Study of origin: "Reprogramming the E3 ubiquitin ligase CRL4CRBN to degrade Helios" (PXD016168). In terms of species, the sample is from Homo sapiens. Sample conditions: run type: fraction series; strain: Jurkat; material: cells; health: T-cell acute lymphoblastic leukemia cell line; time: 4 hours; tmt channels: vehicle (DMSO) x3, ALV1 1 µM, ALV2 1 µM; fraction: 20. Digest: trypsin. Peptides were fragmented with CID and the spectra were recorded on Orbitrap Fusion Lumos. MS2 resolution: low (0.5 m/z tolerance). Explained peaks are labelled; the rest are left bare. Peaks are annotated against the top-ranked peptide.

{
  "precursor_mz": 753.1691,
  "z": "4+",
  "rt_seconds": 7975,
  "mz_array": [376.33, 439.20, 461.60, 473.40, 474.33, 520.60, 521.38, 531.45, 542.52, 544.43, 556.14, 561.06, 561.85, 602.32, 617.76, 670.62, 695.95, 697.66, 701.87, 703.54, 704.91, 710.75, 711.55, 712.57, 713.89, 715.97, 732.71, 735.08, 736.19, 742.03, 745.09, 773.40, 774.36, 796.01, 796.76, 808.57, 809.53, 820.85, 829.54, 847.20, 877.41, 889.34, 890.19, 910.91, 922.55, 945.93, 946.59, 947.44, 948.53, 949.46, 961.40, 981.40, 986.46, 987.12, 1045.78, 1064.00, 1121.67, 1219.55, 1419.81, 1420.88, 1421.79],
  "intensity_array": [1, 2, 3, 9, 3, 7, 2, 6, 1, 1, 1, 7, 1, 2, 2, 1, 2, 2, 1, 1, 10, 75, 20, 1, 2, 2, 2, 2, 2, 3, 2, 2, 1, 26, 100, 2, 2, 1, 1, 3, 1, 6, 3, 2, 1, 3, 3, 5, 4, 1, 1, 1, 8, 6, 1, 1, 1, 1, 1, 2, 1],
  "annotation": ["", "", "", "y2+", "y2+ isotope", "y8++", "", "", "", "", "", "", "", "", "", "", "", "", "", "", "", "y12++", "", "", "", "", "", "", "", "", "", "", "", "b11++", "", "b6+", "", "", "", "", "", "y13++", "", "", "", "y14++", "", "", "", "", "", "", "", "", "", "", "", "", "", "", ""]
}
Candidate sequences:
1. (+229.16)-SAYEAGIQALK(+229.16)PPDAPGPDEAPK(+229.16) [0.99]
Modified residues: a TMT 6/10/11-plex tag on the N-terminus, a TMT 6/10/11-plex tag on K11 and a TMT 6/10/11-plex tag on K23
Elemental formula: C127[13C]12H220N29[15N]3O41
Bonds covered: 6 of 22
Source protein: Neurabin-2 (PPP1R9B, Q96SB3)
Organism: Homo sapiens
Observed mass: 3008.647 Da
Order taken from the database: S1-G6, I7-A9, P12-A15, P16-A21, P22-K23